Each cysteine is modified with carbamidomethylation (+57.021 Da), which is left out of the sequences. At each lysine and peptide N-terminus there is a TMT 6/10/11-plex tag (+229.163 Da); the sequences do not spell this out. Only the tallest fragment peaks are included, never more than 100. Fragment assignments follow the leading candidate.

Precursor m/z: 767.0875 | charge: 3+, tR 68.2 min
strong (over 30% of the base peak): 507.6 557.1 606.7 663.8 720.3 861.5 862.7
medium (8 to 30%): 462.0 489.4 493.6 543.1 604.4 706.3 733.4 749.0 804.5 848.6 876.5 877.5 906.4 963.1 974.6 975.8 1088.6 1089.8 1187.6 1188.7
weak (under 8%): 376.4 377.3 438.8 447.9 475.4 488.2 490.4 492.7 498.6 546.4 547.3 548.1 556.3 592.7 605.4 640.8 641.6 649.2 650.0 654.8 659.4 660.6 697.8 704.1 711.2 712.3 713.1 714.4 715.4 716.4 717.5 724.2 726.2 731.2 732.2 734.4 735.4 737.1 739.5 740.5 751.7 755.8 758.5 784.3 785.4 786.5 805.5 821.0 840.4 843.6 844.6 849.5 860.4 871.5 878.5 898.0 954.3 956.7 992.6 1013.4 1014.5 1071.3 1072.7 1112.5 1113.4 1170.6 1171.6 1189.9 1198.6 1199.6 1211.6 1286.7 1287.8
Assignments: 376.4 [y1+], 489.4 [y2+], 604.4 [y3+], 733.4 [y4+], 804.5 [y5+], 861.5 [y6+], 974.6 [y7+], 1088.6 [y8+], 1187.6 [y9+], 1286.7 [y10+], 546.4 [b4+], 659.4 [b5+], 876.5 [b7+], 1013.4 [b8+], 507.6 [b8++], 557.1 [b9++], 606.7 [b10++], 663.8 [b11++], 720.3 [b12++], 848.6 [b15++], 906.4 [b16++], 843.6 [y6-H2O+], 377.3 [y1+ iso1], 490.4 [y2+ iso1], 547.3 [b4+ iso1], 605.4 [y3+ iso1], 660.6 [b5+ iso1], 734.4 [y4+ iso1], 805.5 [y5+ iso1], 844.6 [y6-H2O+ iso1]
Match: SASAIGCHVVNIGAEDLK, 0.99
Mods: only the fixed ones
Molecular formula: C93[13C]8H169N25[15N]2O31S
Monoisotopic mass: 2298.2408 Da
Error: -0.0 ppm
Explained intensity: 65%
Cleavages seen: 13 of 17
From protein: Plastin-2 (LCP1, P13796)
Protein's organism: Homo sapiens
Observed mass: 2298.241 Da

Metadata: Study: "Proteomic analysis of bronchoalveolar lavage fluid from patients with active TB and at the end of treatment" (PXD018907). Species of origin: Homo sapiens. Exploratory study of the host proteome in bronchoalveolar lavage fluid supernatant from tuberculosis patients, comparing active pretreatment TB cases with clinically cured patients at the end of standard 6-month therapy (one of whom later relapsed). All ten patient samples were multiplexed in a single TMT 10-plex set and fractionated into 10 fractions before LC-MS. BALF supernatant filtered, concentrated, albumin/IgG depleted, acetone precipitated, FASP trypsin digestion, TMT 10-plex labelling, pooled, C18 StageTip high-pH fractionation (10 fractions); nanoLC C18, Orbitrap Fusion Lumos, positive DDA SPS-MS3. Conditions of this sample: material: bronchoalveolar lavage fluid supernatant; mixed groups: active TB pretreatment and end of treatment in one TMT set; extract: albumin and IgG depleted, C18 StageTip fractionated peptides; fraction: fraction 5. Protease: trypsin. Spectra were recorded on Orbitrap Fusion Lumos using CID fragmentation. The fragment scans are low resolution (about ±0.5 m/z).